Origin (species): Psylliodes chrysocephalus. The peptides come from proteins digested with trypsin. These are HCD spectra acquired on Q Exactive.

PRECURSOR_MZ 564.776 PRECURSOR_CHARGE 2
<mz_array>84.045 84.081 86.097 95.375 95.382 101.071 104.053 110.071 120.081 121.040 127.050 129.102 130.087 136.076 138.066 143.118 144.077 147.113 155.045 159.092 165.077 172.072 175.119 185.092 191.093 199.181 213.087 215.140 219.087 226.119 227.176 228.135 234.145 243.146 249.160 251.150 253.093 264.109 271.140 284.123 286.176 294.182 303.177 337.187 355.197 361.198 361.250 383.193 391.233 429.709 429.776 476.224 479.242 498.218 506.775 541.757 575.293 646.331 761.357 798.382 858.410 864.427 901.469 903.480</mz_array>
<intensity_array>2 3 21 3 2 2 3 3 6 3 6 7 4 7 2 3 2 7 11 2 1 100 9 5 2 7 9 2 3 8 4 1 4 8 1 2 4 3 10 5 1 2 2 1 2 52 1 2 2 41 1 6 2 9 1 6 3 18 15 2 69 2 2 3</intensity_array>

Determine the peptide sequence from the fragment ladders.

The uncharged mass of the precursor at m/z 564.776 (2+) is 1127.537 Da.

The y series goes from the C-terminus, and its starting value is water plus a proton (19.018):
y1 175.119: +156.101 = R
y2 361.198: +186.079 = W
y3 476.224: +115.026 = D
y4 575.293: +99.069 = V
y5 646.331: +71.038 = A
y6 761.357: +115.026 = D
y7 858.410: +97.053 = P
Gap from the last y ion to MH+: 270.13 = a gap that fits N + R (order open)

The b ladder begins at 1.007 (a proton) and is read from the N-terminus:
b2 172.072: +171.065 = a gap that fits G + N (order open)
b3 271.140: +99.068 = V

Partial sequence: <gap 171.065>VPDAVDWR.

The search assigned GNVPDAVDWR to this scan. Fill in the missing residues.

171.065 = GN (calculated 171.064)
Whole peptide: calculated 1127.536 Da, measured 1127.537.

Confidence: 99%
Peak labels: a2 144.08, b2-NH3 155.05, imm W 159.09, b2 172.07, y1 175.12, PD-CO internal 185.09, PD internal 213.09, a3 243.15, b3 271.14, PDA internal 284.12, y2 361.20, VPDA internal 383.19, y7++ 429.71, y3 476.22, y8++ 479.24, PDAVD internal 498.22, y4 575.29, y5 646.33, y6 761.36, y7 858.41